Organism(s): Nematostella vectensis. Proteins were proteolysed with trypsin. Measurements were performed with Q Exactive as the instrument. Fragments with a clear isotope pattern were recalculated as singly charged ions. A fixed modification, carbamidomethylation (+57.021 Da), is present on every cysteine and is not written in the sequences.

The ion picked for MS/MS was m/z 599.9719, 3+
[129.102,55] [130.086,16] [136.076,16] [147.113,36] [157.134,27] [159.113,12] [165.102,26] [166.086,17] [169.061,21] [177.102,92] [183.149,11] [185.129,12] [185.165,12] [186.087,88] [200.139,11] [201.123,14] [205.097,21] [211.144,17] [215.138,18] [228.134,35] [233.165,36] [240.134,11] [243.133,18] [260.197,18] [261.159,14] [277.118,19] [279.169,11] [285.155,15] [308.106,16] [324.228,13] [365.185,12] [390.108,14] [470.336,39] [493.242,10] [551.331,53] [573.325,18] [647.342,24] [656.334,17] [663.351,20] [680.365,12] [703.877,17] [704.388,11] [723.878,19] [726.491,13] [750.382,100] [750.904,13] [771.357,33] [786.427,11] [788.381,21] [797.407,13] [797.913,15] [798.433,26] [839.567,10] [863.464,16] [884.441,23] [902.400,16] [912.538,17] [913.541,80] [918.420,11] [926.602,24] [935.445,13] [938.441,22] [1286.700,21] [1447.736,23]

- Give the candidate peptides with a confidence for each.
  GFFCNDMSIQKPLLK (99%)

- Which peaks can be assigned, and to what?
  147.113 y1 +K, 260.197 y2 +L, 470.336 y4 +PL, 726.491 y6 +QK, 839.567 y7 +I, 926.602 y8 +S, 1286.700 y11 +NDM, 723.878 y12(2+) +C, 797.407 y13(2+) +F, 205.097 b2 +GF, 129.102 y1-H2O, 130.086 y1-NH3, 177.102 a2, 324.228 int(PLL), 390.108 int(CND), 797.913 y13(2+) 13C

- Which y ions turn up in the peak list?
  y1, y2, y4, y6, y7, y8, y11, y12 and y13.

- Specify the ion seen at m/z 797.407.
  The ion y13(2+) gives the peak at m/z 797.407; it corresponds to the last 13 residues (FCNDMSIQKPLLK), charge 2+.

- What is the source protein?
  Phosphatidic acid phosphatase type 2/haloperoxidase domain-containing protein (NEMVEDRAFT_v1g14389, A7SMY4), residues 5 to 19.